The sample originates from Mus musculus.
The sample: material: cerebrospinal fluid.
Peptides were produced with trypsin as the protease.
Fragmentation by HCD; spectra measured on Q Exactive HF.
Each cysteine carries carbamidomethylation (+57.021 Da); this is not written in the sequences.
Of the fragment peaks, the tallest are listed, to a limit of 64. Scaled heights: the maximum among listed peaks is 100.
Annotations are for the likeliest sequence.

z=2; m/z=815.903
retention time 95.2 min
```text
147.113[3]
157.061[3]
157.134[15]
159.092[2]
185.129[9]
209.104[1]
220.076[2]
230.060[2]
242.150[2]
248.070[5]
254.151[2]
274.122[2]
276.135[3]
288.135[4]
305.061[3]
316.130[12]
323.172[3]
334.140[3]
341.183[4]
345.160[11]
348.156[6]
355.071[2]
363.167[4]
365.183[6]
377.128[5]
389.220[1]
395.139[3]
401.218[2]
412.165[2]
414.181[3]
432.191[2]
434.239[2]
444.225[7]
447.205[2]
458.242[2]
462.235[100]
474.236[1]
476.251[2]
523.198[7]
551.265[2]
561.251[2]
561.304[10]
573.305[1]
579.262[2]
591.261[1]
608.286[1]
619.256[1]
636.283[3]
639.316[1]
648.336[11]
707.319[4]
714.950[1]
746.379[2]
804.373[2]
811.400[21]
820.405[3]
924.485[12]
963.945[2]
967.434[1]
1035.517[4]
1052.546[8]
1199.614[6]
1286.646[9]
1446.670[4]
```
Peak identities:
462.235: y3
811.400: y6
157.134: a2
924.485: y7
316.130: PW[+31.9898] internal
345.160: b3
648.336: y5
561.304: y4
1286.646: y10
185.129: b2
1052.546: y8
523.198: CSFQ internal
444.225: y3-H2O
1199.614: y9
365.183: y2
348.156: y2-NH3
377.128: CSF-H2O internal
248.070: CS internal
707.319: b6
1035.517: y8-NH3
363.167: SFQ internal
1446.670: y11
288.135: PW[+31.9898]-CO internal
276.135: FQ internal
395.139: CSF internal
147.113: y1
820.405: b7
414.181: b4-H2O
220.076: CS-CO internal
476.251: SFQI internal
561.251: b5-H2O
579.262: b5
159.092: immonium W
230.060: CS-H2O internal
242.150: QI internal
274.122: LC internal
432.191: b4
551.265: a5
389.220: FQI internal
Likeliest peptide: ALCSFQIYSVPW[+31.9898]K (90%)
Modifications: dioxidation on W12
Calculated monoisotopic mass: 1629.7861 Da
Explained intensity: 87%
Cleavages seen: 11 of 12
Protein: Cystatin-C (Cst3, P21460)
Protein positions: 115-127
Taxon: Mus musculus
Order taken from the database: A1-L2